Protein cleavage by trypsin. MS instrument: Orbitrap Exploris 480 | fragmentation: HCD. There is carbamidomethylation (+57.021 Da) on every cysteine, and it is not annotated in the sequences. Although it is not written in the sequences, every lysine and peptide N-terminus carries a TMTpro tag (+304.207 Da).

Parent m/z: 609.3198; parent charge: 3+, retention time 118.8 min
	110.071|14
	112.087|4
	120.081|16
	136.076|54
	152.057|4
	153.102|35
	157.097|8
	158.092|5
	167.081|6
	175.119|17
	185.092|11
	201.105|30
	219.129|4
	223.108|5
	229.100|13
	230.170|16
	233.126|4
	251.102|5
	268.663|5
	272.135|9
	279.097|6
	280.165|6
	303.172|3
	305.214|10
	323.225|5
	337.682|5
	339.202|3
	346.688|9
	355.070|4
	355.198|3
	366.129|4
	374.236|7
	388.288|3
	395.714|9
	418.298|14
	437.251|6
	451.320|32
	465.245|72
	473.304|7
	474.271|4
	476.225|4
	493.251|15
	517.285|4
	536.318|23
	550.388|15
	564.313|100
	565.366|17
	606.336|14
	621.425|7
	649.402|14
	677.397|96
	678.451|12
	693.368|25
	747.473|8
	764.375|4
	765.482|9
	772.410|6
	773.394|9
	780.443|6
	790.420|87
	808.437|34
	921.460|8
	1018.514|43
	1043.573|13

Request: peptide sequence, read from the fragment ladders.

Precursor at m/z 609.3198 and 3+, hence neutral mass 1824.938 Da.

With water plus a proton (19.018) as the starting point, the y ladder from the C-terminus reads:
y1 175.119: +156.101 = R
y? 493.251: +318.132 = a gap, not read here
y? 606.336: +113.085 = L/I
y? 693.368: +87.032 = S
y? 790.420: +97.052 = P
y? 921.460: +131.040 = M
y? 1018.514: +97.054 = P
Step from the final y ion to the whole peptide (MH+): 807.43 = a gap, not read here

The b ladder begins at 1.007 (a proton) and is read from the N-terminus:
b1 465.245: +464.238 = C(+57.02) with the terminal +304.21
b2 564.313: +99.068 = V
b3 677.397: +113.084 = L/I
b4 808.437: +131.040 = M

These singly charged ions give only part of the sequence: CVLMPMPSL{318.132}R. Read L as L or I.

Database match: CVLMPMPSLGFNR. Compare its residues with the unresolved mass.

The gap of 318.132 is GFN, calculated 318.133.
Total: 1824.937 Da calculated, 1824.938 Da from the precursor.

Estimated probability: 99%
Fragment assignments: 175.119: y1 +R; 493.251: y4 +GFN; 606.336: y5 +L; 693.368: y6 +S; 790.420: y7 +P; 395.714: y7^2; 921.460: y8 +M; 1018.514: y9 +P; 465.245: b1 +C; 564.313: b2 +V; 677.397: b3 +L; 808.437: b4 +M; 158.092: y1-NH3; 272.135: y2-NH3; 476.225: y4-NH3; 772.410: y7-H2O; 773.394: y7-NH3; 437.251: a1; 536.318: a2; 649.402: a3; 780.443: a4; 157.097: int(PS-CO); 167.081: int(PS-H2O); 185.092: int(PS); 201.105: int(MP-CO); 229.100: int(MP); 355.198: int(PSLG); 112.087: imm R-NH3; 120.081: imm F; 305.214: whole tag
Probably mixed in: LFLSYDYAVK, 3+, precursor 609.69. Ions: 451.320: y1; 550.388: y2; 565.366: b2; 621.425: y3; 678.451: b3; 765.482: b4; 1043.573: b6